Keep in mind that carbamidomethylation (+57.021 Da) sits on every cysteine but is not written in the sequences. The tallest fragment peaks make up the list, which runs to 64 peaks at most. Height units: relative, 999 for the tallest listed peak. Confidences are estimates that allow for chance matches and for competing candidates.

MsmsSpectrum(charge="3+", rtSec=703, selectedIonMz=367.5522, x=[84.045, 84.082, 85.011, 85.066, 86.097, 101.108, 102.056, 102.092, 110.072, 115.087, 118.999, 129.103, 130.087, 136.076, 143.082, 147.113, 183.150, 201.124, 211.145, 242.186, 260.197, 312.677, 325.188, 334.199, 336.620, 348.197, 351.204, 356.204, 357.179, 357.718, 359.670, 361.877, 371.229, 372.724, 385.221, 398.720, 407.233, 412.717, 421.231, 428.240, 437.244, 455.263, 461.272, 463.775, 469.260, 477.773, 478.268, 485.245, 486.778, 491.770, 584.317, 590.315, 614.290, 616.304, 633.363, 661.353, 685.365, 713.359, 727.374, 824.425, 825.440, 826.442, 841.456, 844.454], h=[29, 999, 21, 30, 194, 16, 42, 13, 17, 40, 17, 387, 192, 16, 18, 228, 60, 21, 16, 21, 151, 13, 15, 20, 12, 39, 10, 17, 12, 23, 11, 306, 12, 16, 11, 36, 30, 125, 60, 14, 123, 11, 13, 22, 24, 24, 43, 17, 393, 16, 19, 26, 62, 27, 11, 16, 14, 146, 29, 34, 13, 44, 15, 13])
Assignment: KVERQAELK
Probability: 0.99
Mods: none | Elemental formula: C47H85N15O15 | Precursor error: -0.2 ppm | Matched intensity: 80% | Cleavages seen: 5 of 8 | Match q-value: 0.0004
Peaks accounted for: [(84.082, "Imm-K-NH3"), (486.778, "y8 2+"), (129.103, "y1-H2O"), (361.877, "p-NH3 3+"), (147.113, "y1"), (86.097, "Imm-L/I"), (130.087, "y1-NH3"), (260.197, "y2"), (412.717, "b7-NH3 2+"), (437.244, "y7 2+"), (421.231, "b7 2+"), (478.268, "y8-NH3 2+"), (102.056, "Imm-E"), (348.197, "b6-NH3 2+"), (824.425, "b7-NH3"), (84.045, "Imm-E-H2O"), (469.260, "b8-NH3 2+"), (477.773, "b8 2+"), (242.186, "y2-H2O"), (356.204, "int. RQA"), (485.245, "int. ERQA"), (101.108, "a1"), (211.145, "b2-NH3"), (372.724, "y6 2+"), (841.456, "b7"), (428.240, "y7-H2O 2+"), (312.677, "b5-NH3 2+"), (371.229, "y3-H2O"), (385.221, "int. VER")]

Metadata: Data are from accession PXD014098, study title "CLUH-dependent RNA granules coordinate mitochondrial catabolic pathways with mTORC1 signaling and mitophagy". The specimen is from Mus musculus. Experimental condition: material: primary hepatocytes; genotype: liver-specific Cluh knockout. Enzymatic digestion was performed using trypsin. Instrument and fragmentation method: Q Exactive, HCD.